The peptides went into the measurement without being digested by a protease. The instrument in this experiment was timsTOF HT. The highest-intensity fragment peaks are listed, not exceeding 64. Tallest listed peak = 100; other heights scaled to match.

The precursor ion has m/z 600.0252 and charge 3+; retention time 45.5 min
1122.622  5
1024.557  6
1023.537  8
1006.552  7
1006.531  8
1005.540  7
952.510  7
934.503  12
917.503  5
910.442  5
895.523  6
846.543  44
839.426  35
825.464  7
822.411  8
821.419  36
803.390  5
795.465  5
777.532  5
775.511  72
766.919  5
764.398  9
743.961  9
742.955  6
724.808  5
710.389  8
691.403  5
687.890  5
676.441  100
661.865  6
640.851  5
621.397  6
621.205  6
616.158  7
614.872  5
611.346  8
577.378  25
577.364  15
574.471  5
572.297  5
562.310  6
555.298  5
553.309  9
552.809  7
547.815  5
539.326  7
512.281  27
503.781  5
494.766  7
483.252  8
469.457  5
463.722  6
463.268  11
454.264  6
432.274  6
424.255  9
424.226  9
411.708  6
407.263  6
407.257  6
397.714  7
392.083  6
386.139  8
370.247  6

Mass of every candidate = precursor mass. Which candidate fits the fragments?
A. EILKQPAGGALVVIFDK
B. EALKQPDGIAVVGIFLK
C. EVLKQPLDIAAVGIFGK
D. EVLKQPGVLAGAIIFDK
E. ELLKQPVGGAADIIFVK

Chosen: B (EALKQPDGIAVVGIFLK).

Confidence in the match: 99%
Ions assigned: int LKQ (370.247), y3 (407.263), b8-NH3(2+) (411.708), b4-H2O (424.255), b10(2+) (512.281), b11-H2O(2+) (552.809), b5-NH3 (553.309), y5 (577.364), b12(2+) (611.346), y12(2+) (614.872), y6 (676.441), b14-NH3(2+) (687.890), y14(2+) (742.955), b7-H2O (764.398), y7 (775.511), b8-H2O (821.419), b8-NH3 (822.411), b8 (839.426), y8 (846.543), b9-H2O (934.503), b9 (952.510), b10-H2O (1005.540), b10-NH3 (1006.531), b10-H2O 13C (1006.552), b10 (1023.537), b11 (1122.622)